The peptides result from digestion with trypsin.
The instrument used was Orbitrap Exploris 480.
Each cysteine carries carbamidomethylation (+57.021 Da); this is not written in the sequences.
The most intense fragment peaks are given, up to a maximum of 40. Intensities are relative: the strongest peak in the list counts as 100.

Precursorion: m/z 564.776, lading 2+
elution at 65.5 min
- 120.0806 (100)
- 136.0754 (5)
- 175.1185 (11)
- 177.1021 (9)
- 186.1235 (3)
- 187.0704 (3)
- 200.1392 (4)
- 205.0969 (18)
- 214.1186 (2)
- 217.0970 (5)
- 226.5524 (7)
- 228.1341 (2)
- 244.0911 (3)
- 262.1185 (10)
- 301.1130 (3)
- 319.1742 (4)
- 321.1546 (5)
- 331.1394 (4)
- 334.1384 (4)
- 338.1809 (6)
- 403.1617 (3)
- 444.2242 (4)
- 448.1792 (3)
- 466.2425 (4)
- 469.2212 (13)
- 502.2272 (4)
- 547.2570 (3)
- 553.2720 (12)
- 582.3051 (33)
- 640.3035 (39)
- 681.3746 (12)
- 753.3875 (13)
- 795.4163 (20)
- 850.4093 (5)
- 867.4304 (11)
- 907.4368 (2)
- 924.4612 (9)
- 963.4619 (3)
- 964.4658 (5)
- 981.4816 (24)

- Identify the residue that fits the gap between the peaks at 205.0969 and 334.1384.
  The peaks are 129.0415 apart, matching glutamate (E) with residue mass 129.0426.

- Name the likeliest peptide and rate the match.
  FGENVLMYR
Probability correct: 99%
Lower-ranked matches: nothing close

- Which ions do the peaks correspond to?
  immonium F at 120.08, immonium Y at 136.08, y1 at 175.12, a2 at 177.10, internal NV-CO at 186.12, internal GE at 187.07, b2 at 205.10, internal NV at 214.12, internal EN at 244.09, internal GEN at 301.11, y2-NH3 at 321.15, b3 at 334.14, y2 at 338.18, b4 at 448.18, y3 at 469.22, y4 at 582.31, y5 at 681.37, y6 at 795.42, y7-NH3 at 907.44, y7 at 924.46, y8-H2O at 963.46, y8 at 981.48

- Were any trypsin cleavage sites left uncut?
  None.

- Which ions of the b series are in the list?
  b2, b3 and b4.

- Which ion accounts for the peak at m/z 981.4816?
  m/z 981.4816 is due to y8, that is, the last 8 residues (GENVLMYR), charge 1+.